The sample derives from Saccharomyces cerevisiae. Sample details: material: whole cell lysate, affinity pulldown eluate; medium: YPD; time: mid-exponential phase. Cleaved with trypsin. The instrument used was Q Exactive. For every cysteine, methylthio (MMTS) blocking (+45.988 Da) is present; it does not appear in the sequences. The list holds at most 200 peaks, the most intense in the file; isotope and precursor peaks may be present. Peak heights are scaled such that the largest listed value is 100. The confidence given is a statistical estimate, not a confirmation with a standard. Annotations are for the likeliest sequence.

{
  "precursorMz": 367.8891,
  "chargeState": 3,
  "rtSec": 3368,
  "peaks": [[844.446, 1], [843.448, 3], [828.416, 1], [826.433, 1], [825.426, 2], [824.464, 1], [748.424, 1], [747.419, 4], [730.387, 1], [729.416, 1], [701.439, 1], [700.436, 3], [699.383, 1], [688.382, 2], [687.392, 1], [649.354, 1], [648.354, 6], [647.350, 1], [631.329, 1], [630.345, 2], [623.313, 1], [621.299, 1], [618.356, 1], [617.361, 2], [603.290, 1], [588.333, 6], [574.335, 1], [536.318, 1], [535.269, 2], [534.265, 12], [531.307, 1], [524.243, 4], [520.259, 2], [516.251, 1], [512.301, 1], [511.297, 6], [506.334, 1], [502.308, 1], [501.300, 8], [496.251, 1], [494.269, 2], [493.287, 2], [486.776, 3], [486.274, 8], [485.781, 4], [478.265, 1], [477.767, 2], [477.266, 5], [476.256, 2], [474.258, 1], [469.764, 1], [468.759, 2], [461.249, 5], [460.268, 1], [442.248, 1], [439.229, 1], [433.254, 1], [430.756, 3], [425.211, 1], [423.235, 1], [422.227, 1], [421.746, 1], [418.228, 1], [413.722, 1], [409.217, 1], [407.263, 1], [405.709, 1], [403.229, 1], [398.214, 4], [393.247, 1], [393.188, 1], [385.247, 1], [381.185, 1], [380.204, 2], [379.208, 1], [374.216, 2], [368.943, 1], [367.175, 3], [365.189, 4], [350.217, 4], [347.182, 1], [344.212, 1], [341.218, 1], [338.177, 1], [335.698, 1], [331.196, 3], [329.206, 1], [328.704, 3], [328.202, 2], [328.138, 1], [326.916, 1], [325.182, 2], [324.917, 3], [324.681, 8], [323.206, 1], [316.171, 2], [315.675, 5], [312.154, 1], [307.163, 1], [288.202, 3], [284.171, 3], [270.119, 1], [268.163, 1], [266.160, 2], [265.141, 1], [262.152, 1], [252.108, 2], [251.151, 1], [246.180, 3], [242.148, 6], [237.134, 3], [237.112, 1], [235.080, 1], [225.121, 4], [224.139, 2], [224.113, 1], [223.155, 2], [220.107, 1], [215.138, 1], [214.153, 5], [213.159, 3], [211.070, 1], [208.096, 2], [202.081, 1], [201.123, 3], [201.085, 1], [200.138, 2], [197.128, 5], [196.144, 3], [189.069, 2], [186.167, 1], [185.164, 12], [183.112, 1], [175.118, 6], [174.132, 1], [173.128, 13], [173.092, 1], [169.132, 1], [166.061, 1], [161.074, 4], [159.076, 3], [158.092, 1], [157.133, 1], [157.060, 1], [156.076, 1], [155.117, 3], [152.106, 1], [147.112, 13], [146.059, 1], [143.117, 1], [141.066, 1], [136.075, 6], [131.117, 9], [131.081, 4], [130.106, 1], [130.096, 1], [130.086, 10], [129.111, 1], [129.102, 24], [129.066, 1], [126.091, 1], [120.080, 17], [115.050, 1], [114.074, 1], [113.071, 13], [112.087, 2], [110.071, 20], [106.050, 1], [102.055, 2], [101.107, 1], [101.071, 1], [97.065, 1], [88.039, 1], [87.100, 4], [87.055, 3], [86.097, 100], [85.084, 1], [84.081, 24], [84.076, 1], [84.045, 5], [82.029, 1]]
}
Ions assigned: 147.112 -> y_1 +K, 284.171 -> y_2 +H, 398.214 -> y_3 +N, 511.297 -> y_4 +I, 648.354 -> y_5 +H, 324.681 -> y_5 2+, 747.419 -> y_6 +V, 374.216 -> y_6 2+, 430.756 -> y_7 2+ +L, 242.148 -> b_2 +LQ, 129.102 -> y_1-H2O, 130.086 -> y_1-NH3, 266.160 -> y_2-H2O, 380.204 -> y_3-H2O, 381.185 -> y_3-NH3, 493.287 -> y_4-H2O, 494.269 -> y_4-NH3, 631.329 -> y_5-NH3, 316.171 -> y_5-NH3 2+, 486.274 -> y_8-NH3 2+, 224.139 -> b_2-H2O, 225.121 -> b_2-NH3, 574.335 -> b_5-NH3, 344.212 -> b_6-NH3 2+, 214.153 -> a_2, 185.164 -> LV-CO internal, 213.159 -> LV internal, 223.155 -> HI-CO internal, 224.113 -> NH-CO internal, 237.134 -> VH internal, 251.151 -> HI internal, 252.108 -> NH internal, 341.218 -> QLV internal, 350.217 -> LVH internal, 365.189 -> HIN internal, 84.045 -> imm Q-NH3, 84.081 -> imm K-NH3, 86.097 -> imm L/I, 87.055 -> imm N, 101.071 -> imm Q, 101.107 -> imm K, 110.071 -> imm H, 85.084 -> imm K-NH3 isotope, 87.100 -> imm L/I isotope, 186.167 -> LV-CO internal isotope, 325.182 -> y_5 2+ isotope, 486.776 -> y_8-NH3 2+ isotope, 512.301 -> y_4 isotope, 649.354 -> y_5 isotope, 748.424 -> y_6 isotope
Proposed sequence: LQLVHINHK
Confidence: 99%
Modifications: none; Formula: C50H84N16O12; Error: +0.0 ppm; Bonds covered: 7 of 8; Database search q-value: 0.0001; From protein: Uncharacterized protein YOL098C (YOL098C, Q12496); Order not shown by the fragments: L1-Q2